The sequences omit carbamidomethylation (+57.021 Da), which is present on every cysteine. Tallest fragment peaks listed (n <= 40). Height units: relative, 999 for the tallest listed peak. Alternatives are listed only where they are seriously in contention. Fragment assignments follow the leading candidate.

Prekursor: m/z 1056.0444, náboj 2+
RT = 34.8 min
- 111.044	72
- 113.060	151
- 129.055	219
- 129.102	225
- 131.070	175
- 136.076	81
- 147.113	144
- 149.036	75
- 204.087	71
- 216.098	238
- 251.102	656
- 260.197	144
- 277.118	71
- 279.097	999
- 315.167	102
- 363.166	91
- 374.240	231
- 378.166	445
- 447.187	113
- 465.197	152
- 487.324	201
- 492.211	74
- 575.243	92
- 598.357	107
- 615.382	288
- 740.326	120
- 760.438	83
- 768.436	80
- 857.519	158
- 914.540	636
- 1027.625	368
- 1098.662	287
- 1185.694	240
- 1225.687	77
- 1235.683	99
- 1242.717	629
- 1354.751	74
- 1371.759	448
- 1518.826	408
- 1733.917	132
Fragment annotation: 260.197 [y2 +KL] | 487.324 [y4 +NL] | 1733.917 [y16] | 279.097 [b2 +DY] | 378.166 [b3 +V] | 465.197 [b4 +S] | 740.326 [b6 +QF] | 1354.751 [y13-NH3] | 447.187 [b4-H2O] | 575.243 [b5-H2O] | 251.102 [a2] | 216.098 [int. SQ] | 277.118 [int. FE] | 315.167 [int. VSQ] | 363.166 [int. SQF] | 492.211 [int. SQFE] | 136.076 [Y immonium]
Peptide: DYVSQFEGSALGKQ(+0.98)LNLKL
Confidence: high, 85%
PTMs: deamidation on Q14 | Elemental formula: C95H151N23O31 | Intensity explained: 42% | Protein: Apolipoprotein A-I (APOA1, P02647) | Order not shown by the fragments: D1-Y2, Q5-F6, E7-L15, N16-L17, K18-L19

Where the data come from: In terms of species, the sample is from Homo sapiens. Recorded for this sample: material: high density lipoprotein (HDL) particles; clinical group: chronic heart failure, NYHA class IIIb; fraction: SCX salt step 200 mM; method: 2D SCX/RP LC-MS/MS, Q Exactive. The fragments were produced by HCD.